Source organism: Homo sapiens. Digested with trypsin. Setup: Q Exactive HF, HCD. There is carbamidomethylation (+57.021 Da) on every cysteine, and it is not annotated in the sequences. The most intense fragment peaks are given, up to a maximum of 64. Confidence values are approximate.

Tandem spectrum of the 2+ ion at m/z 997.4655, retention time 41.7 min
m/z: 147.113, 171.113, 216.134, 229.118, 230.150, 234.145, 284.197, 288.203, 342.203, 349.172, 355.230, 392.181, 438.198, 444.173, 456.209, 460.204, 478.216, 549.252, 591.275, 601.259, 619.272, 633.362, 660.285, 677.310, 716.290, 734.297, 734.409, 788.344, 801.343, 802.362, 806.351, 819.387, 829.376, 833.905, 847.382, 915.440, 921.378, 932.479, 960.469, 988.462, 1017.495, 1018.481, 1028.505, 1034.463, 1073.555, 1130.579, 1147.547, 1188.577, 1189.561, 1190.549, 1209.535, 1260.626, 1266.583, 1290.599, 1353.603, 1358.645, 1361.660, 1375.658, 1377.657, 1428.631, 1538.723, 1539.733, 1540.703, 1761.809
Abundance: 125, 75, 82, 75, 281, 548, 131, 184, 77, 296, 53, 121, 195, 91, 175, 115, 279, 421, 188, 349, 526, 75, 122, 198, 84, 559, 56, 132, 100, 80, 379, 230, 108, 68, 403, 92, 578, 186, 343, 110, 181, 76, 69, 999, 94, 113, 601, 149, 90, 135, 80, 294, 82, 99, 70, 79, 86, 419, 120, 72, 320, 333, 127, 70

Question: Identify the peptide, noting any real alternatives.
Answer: [Gln->pyro-Glu]-QDTKYDLILDEQAEDSK
Chance of being right: 99%

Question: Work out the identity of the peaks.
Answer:
ion	m/z
y1	147.11
y2	234.15
y3	349.17
y4	478.22
y5	549.25
y6	677.31
y7	806.35
y8	921.38
y9	1034.46
y10	1147.55
y11	1260.63
y12	1375.66
y13	1538.72
y14^2	833.91
b4	456.21
b5	619.27
b6	734.30
b7	847.38
b8	960.47
b9	1073.56
b10	1188.58
y2-18	216.13
y4-18	460.20
y6-17	660.29
y7-18	788.34
b4-18	438.20
b5-18	601.26
b6-18	716.29
b7-18	829.38
a5	591.28
a7	819.39
p-18^2	988.46
int DL	229.12
int TK	230.15
int DLI	342.20
int YDL	392.18
int DEQA	444.17
y13 M+1	1539.73

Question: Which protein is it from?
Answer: Peptidyl-prolyl cis-trans isomerase-like 4 (PPIL4, Q8WUA2), residues 359 to 375.

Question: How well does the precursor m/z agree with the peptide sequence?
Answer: Calculated m/z 997.4655 implies an error of 0.0 ppm.

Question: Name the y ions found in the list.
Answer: y1, y2, y3, y4, y5, y6, y7, y8, y9, y10, y11, y12, y13 and y14.